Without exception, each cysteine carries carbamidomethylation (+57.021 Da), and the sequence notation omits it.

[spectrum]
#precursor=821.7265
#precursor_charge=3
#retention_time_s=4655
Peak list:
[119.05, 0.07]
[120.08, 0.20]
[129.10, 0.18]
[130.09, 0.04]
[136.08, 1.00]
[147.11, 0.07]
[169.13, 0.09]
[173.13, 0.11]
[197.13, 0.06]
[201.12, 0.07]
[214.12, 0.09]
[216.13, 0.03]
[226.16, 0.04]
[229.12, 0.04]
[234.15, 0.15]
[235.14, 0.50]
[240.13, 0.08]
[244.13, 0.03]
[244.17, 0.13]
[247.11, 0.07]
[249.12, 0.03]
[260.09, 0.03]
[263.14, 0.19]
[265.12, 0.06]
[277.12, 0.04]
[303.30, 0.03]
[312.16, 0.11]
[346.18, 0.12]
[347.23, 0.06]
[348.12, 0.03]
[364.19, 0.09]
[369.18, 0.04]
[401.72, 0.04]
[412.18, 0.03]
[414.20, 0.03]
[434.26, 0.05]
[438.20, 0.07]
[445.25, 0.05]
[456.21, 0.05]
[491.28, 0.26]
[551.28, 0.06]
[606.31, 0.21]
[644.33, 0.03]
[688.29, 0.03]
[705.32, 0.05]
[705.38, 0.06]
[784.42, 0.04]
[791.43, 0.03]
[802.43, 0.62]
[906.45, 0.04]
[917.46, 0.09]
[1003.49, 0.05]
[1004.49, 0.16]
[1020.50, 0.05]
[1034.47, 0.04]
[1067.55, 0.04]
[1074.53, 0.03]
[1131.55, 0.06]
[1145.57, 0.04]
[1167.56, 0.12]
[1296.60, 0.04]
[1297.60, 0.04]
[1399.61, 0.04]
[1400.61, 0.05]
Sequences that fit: {"VYTVEKADNFEYSDPVDGSISK": "99%"}
Modifications: none
Formula: C109H163N25O40
Explained intensity: 80%
Cleavages seen: 16 of 21
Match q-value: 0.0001
Protein: Phosphoglucomutase-1 (Pgm1, Q9D0F9)
Position in protein: 465-486
Observed mass: 2462.158 Da
Order not fixed by the main ion series: V1-Y2, V4-A7, F10-E11
Fragment annotation:
147.11: y1
234.15: y2
347.23: y3
434.26: y4
491.28: y5
606.31: y6
705.38: y7
802.43: y8
401.72: y8^2+
917.46: y9
1004.49: y10
263.14: b2
364.19: b3
791.43: b7
906.45: b8
1020.50: b9
1296.60: b11
129.10: y1-H2O
130.09: y1-NH3
216.13: y2-H2O
784.42: y8-H2O
346.18: b3-H2O
445.25: b4-H2O
235.14: a2
169.13: internal PV-CO
173.13: internal TV-CO
197.13: internal PV
201.12: internal TV
229.12: internal VE
247.11: internal YT-H2O
249.12: internal FE-CO
260.09: internal DGS
265.12: internal YT
277.12: internal FE
312.16: internal DPV
369.18: internal PVDG
456.21: internal PVDGS
120.08: F immonium
136.08: Y immonium
1297.60: b11 13C

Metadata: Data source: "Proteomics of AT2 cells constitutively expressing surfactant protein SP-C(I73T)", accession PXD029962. The sample derives from Mus musculus. Sample conditions: strain: C57BL/6J; material: isolated lung alveolar type 2 cells; genotype: Sftpc I73T knock-in (I73T/CreERT). The peptides come from proteins digested with trypsin. Instrument and fragmentation method: Q Exactive HF, HCD.